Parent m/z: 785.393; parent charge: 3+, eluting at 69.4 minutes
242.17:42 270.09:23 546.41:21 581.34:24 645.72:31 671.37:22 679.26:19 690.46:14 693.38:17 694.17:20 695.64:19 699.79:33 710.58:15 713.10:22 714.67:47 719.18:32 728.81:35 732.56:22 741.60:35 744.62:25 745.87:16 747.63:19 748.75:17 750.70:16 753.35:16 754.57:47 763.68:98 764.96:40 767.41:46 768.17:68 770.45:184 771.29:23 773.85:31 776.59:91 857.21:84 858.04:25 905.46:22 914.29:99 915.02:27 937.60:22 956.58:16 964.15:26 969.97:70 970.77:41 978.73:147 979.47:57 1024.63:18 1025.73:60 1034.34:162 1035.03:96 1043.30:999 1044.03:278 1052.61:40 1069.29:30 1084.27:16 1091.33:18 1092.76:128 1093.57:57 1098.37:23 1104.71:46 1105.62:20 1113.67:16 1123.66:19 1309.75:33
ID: [+57.0215]-LVEENGVEHEGELDRYPLAK [favoured]
Precursor neutral mass: 2353.157 Da
Assignments: y10++ 581.34, y12++ 714.67, y15++ 857.21, y16++ 914.29, y17++ 978.73, y18++ 1043.30, y19++ 1092.76, b2 270.09, b16++ 964.15, b18++ 1069.29, a2 242.17, a6 671.37, y18-H2O++ or y18-NH3++ 1034.34

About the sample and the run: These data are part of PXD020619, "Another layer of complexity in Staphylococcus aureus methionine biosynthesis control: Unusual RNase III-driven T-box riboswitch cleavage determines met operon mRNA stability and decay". The analysed material came from Staphylococcus aureus subsp. aureus str. Newman. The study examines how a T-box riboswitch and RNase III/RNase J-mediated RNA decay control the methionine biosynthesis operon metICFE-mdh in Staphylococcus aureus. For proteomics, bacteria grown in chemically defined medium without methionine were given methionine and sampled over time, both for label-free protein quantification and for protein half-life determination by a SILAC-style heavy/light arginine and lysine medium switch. Sample details: strain: Newman; material: cells; medium: chemically defined medium without methionine; treatment: methionine addition after methionine deprivation; dose: 10 mM methionine; time: 60 min after methionine addition; method: Orbitrap Elite, label-free. Digestion of the proteins employed trypsin. Method used for fragmentation: CID. Fragment masses are of low resolution, good to about 0.5 m/z.